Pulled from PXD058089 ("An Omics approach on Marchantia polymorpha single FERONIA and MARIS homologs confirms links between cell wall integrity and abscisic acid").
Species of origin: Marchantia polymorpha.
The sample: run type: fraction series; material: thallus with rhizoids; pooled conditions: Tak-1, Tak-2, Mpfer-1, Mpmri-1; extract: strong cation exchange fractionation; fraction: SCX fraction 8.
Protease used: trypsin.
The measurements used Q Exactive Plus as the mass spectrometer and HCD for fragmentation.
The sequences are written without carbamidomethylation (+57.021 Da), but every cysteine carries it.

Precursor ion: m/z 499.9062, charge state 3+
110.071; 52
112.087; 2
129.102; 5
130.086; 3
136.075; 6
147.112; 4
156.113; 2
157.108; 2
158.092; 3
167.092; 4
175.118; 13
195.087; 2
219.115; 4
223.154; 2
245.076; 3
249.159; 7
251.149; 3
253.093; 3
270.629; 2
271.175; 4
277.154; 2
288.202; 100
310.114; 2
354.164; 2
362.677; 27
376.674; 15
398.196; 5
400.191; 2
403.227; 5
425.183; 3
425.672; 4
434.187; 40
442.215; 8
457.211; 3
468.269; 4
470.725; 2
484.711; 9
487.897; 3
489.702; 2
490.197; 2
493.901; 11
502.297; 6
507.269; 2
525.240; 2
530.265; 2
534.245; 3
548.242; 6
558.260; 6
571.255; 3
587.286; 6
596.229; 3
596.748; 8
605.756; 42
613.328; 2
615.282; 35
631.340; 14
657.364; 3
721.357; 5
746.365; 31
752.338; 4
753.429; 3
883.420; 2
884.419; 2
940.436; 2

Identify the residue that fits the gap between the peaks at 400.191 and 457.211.
The residue matching the gap of 57.020 is glycine (G), residue mass 57.021.

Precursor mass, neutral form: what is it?
Using (m/z − 1.00728) × 3, the mass is 1496.697 Da.

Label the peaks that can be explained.
y1 +R 175.118; y2 +L 288.202; y3 +D 403.227; y4 +V 502.297; y5 +E 631.340; y6 +D 746.365; y7 +H 883.420; y7^2 442.215; y8 +G 940.436; y8^2 470.725; b3 +REN 400.191; b4 +G 457.211; b5 +T 558.260; b6 +G 615.282; b7 +H 752.338; b7^2 376.674; b8^2 +D 434.187; b10^2 +EV 548.242; b11^2 +D 605.756; y1-H2O 157.108; y1-NH3 158.092; y2-NH3 271.175; y5-H2O 613.328; b5-H2O^2 270.629; b8-H2O^2 425.183; b8-NH3^2 425.672; b9-H2O^2 489.702; b9-NH3^2 490.197; b11-H2O^2 596.748; a5 530.265; a6 587.286; prec-H2O^3 493.901; int GH-CO 167.092; int GH 195.087; int DE 245.076; int HD 253.093; int GHD 310.114; imm H 110.071; imm R-NH3 112.087

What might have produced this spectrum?
RENGTGHDEVDLR, probability 99%

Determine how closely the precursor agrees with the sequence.
Using the theoretical m/z of 499.9062, one obtains an error of 0.0 ppm.

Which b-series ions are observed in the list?
b3, b4, b5, b6, b7, b8, b10 and b11.

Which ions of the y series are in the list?
y1, y2, y3, y4, y5, y6, y7 and y8.

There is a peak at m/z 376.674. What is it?
m/z 376.674 represents b7^2, namely the first 7 residues (RENGTGH), charge 2+.